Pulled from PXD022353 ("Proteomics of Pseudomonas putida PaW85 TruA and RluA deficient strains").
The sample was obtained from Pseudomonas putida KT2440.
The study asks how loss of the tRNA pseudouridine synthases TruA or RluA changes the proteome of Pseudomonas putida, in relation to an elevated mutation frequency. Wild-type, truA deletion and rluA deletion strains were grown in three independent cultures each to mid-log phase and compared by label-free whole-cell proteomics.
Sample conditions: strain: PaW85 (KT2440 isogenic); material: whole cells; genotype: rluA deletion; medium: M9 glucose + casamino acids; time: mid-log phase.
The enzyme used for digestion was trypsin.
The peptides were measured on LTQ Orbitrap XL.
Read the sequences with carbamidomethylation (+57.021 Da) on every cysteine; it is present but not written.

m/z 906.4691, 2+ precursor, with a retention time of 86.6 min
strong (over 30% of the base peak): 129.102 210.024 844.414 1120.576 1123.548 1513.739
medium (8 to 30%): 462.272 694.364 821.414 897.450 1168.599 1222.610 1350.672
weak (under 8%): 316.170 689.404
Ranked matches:
* GLKYQVDQTETSTTLK [0.90]
PTMs: none
Elemental formula: C78H130N20O29
Calculated mass: 1810.9313 Da
Precursor error: -4.2 ppm
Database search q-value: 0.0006
From protein: Uricase/urate oxidase (puuD, Q88IA0)
Organism: Pseudomonas putida
Neutral mass: 1810.924 Da
Order taken from the database: G1-L2, D7-S12, T13-K16
Explained peaks:
- 1123.55: y(10)
- 1222.61: y(11)
- 1513.74: y(13)
- 821.41: y(14)^2
- 462.27: b(4)
- 689.40: b(6)
- 1350.67: b(12)
- 129.10: y(1)-H2O
- 897.45: parent-H2O^2